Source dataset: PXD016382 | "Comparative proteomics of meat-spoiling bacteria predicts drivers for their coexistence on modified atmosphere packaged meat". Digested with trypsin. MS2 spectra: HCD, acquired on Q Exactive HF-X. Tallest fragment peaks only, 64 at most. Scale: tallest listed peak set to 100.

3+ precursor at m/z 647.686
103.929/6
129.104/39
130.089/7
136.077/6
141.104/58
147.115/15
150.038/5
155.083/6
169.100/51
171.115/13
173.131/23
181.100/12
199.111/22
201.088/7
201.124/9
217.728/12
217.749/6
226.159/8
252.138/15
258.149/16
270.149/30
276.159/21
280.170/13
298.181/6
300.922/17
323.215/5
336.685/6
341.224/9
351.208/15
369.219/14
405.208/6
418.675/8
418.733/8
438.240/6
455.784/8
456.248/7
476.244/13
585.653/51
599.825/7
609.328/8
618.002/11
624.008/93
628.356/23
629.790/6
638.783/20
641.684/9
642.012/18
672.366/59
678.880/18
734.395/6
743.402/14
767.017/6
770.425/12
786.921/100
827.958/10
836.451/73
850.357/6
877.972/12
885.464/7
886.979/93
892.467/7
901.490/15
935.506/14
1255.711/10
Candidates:
  APTVSETPKETKPVAEEK (prob. 99%)
Mods: none
Molecular formula: C84H141N21O31
Monoisotopic mass: 1940.0102 Da
Explained intensity: 80%
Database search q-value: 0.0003
Measured neutral mass: 1940.036 Da
Annotated peaks: {"y1": 147.115, "y2": 276.159, "y3": 405.208, "y4": 476.244, "y6": 672.366, "y6^2": 336.685, "y11": 1255.711, "y11^2": 628.356, "y12^2": 678.880, "y13^2": 743.402, "y14^2": 786.921, "y15^2": 836.451, "y16^2": 886.979, "y17^2": 935.506, "y17^3": 624.008, "b2": 169.100, "b3": 270.149, "b4": 369.219, "b5": 456.248, "y1-H2O": 129.104, "y1-NH3": 130.089, "y2-H2O": 258.149, "y13-H2O^2": 734.395, "y16-H2O^2": 877.972, "b3-H2O": 252.138, "b4-H2O": 351.208, "b5-H2O": 438.240, "a2": 141.104, "a4": 341.224, "precursor-H2O^3": 641.684, "precursor-NH3^3": 642.012, "int(VA)": 171.115, "int(TV-CO)": 173.131, "int(PT-H2O)": 181.100, "int(PT)": 199.111, "int(AE)": 201.088, "int(TV)": 201.124, "int(PK)": 226.159, "int(PTV-H2O)": 280.170, "int(PTV)": 298.181}